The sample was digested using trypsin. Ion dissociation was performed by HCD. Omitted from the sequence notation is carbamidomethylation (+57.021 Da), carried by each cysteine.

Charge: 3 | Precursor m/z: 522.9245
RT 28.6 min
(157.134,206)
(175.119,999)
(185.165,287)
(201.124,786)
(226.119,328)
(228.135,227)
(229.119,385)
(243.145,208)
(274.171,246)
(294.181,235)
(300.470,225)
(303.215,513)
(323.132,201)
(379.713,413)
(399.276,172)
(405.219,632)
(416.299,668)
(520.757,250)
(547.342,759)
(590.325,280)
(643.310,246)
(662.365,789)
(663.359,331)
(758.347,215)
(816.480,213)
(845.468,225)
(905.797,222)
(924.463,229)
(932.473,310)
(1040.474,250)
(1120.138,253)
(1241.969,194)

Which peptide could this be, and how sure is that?
GDNKLDDFDMLKR
Confidence: 99%

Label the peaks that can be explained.
y1 (175.12); internal LD-CO (201.12); internal LD (229.12); internal NK (243.15); y4^2+ (274.17); y2 (303.22); y3-NH3 (399.28); y6^2+ (405.22); y3 (416.30); y4 (547.34); b6 (643.31); y5 (662.37); y7 (924.46)

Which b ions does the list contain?
b6.